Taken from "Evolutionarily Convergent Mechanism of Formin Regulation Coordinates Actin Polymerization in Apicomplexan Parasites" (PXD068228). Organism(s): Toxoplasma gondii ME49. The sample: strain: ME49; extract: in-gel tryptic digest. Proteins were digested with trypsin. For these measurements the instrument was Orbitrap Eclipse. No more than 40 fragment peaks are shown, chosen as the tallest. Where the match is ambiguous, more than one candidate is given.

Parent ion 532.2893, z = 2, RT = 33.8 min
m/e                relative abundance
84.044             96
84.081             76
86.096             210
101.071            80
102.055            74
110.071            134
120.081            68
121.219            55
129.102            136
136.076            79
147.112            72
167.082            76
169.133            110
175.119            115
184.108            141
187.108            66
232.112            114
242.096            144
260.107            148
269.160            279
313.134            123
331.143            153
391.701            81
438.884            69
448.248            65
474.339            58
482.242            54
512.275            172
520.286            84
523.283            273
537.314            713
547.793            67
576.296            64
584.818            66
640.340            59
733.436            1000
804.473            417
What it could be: {"QMAPVPPAPR": "highly likely, 90%"}
PTMs: none
Calculated mass: 1062.5644 Da
Precursor error: -0.4 ppm
Share of listed intensity explained: 65%
Backbone bonds with an ion: 4 of 9
Taxon: Toxoplasma gondii
Assignments: Q-NH3 immonium 84.04; a1 101.07; y1 175.12; a2 232.11; b2-H2O 242.10; b2 260.11; y5++ 269.16; b3-H2O 313.13; b3 331.14; y5-NH3 520.29; prec-H2O++ 523.28; y5 537.31; y7 733.44; y8 804.47